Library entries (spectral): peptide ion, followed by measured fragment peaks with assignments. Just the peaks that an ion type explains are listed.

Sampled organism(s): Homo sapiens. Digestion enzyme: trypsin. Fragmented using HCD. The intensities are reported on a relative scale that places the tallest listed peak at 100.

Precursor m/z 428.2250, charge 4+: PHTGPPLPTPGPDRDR
110.072 | 3 (H immonium); 155.082 | 2 (int. GP); 171.113 | 15 (int. PT-CO); 175.120 | 24 (y1); 181.098 | 2 (int. PT-H2O)
199.109 | 9 (int. PT); 235.120 | 8 (b2); 245.625 | 27 (b5²⁺); 272.138 | 7 (y2-H2O); 285.146 | 3 (b6-H2O²⁺)
294.151 | 41 (b6²⁺); 337.507 | 6 (y9³⁺); 358.179 | 4 (y6²⁺); 367.161 | 4 (int. PGPD); 375.179 | 5 (b4-H2O)
393.189 | 43 (b4); 397.700 | 7 (y7-H2O²⁺); 398.194 | 10 (y7-NH3²⁺); 406.706 | 79 (y7²⁺); 448.221 | 2 (y8-H2O²⁺)
457.229 | 14 (y8²⁺); 472.232 | 10 (b5-H2O); 490.243 | 57 (b5); 496.751 | 26 (y9-H2O²⁺); 505.756 | 100 (y9²⁺)
562.300 | 3 (y10²⁺); 610.825 | 5 (y11²⁺); 638.288 | 8 (int. PGPDRD); 672.385 | 4 (a7); 682.371 | 5 (b7-H2O)
698.326 | 4 (y6-NH3); 700.381 | 9 (b7); 794.395 | 4 (y7-H2O); 795.383 | 5 (y7-NH3); 812.403 | 4 (y7)
Match confidence: confident, 99%

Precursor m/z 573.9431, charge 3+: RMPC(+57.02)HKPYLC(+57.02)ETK
110.072 | 41 (H immonium); 112.087 | 4 (R-NH3 immonium); 129.102 | 78 (y1-H2O); 130.087 | 9 (y1-NH3); 136.076 | 5 (Y immonium)
147.113 | 12 (y1); 230.149 | 2 (y2-H2O); 233.128 | 9 (int. PY-CO); 248.161 | 17 (y2); 261.123 | 8 (int. PY)
266.161 | 8 (int. HK); 288.148 | 7 (b2); 341.650 | 7 (b5²⁺); 374.206 | 5 (int. PYL); 397.185 | 2 (b6-NH3²⁺)
405.696 | 91 (b6²⁺); 454.222 | 8 (b7²⁺); 455.720 | 19 (y7²⁺); 517.237 | 5 (a4); 519.767 | 5 (y8²⁺)
523.245 | 4 (int. PC(+57.02)HK); 534.238 | 4 (int. PYLC(+57.02)); 537.232 | 11 (y4); 545.231 | 25 (b4); 592.293 | 4 (b9²⁺)
650.319 | 13 (y5); 654.293 | 23 (a5); 663.280 | 7 (int. PYLC(+57.02)E); 665.264 | 2 (b5-NH3); 672.312 | 5 (b10²⁺)
682.290 | 44 (b5); 793.356 | 4 (b6-NH3); 810.386 | 18 (b6); 813.380 | 10 (y6); 892.421 | 5 (y7-H2O)
910.433 | 100 (y7)
Match confidence: confident, 99%

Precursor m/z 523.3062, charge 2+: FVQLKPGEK
120.081 | 64 (F immonium); 129.103 | 23 (y1-H2O); 130.086 | 6 (y1-NH3); 147.113 | 11 (y1); 219.149 | 100 (a2)
228.133 | 6 (int. VQ); 242.150 | 5 (int. QL); 247.144 | 28 (b2); 284.124 | 6 (int. PGE); 375.202 | 20 (b3)
391.232 | 28 (y7-H2O²⁺); 391.726 | 36 (y7-NH3²⁺); 400.238 | 13 (y7²⁺); 412.220 | 6 (y4-H2O); 430.230 | 72 (y4)
449.772 | 22 (y8²⁺); 558.324 | 24 (y5); 671.411 | 27 (y6); 782.442 | 33 (y7-NH3); 799.468 | 48 (y7)
898.539 | 6 (y8)
Match confidence: confident, 99%